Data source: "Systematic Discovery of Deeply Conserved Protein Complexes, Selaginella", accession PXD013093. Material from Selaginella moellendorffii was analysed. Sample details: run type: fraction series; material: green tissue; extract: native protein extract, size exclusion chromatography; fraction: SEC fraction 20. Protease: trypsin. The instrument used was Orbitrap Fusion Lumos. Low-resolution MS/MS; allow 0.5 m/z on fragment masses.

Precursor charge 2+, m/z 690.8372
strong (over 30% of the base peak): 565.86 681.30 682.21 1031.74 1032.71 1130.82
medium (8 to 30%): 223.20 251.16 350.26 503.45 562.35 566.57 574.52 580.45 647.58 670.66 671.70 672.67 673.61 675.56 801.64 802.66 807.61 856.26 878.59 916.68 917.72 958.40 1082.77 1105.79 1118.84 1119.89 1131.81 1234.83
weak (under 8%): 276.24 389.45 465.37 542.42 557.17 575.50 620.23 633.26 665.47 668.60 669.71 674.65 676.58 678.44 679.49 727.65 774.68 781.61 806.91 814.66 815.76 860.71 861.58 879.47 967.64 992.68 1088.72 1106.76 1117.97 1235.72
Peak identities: 223.20 a2 | 251.16 b2 | 276.24 y2 | 350.26 b3 | 389.45 y3 | 465.37 b4 | 503.45 y4 | 562.35 b5-H2O | 565.86 y10++ | 574.52 y5 | 575.50 y5 isotope | 580.45 b5 | 647.58 y11++ | 665.47 a6 | 675.56 b6-H2O | 676.58 b6-H2O isotope | 682.21 prec-H2O++ | 801.64 y7 | 802.66 y7 isotope | 807.61 b7 | 860.71 b8-H2O | 878.59 b8 | 879.47 b8 isotope | 916.68 y8 | 917.72 y8 isotope | 992.68 b9 | 1031.74 y9 | 1032.71 y9 isotope | 1088.72 b10-NH3 | 1105.79 b10 | 1106.76 b10 isotope | 1130.82 y10 | 1131.81 y10 isotope | 1234.83 b11 | 1235.72 b11 isotope
Candidate: SYVDDINANIEK
Confidence in the match: firm
Elemental formula: C59H93N15O23; Theoretical neutral mass: 1379.6569 Da; Mass error: +2.2 ppm; Bond coverage: 10 of 11; Observed mass: 1379.660 Da; Residues whose order the peaks leave open: I6-N7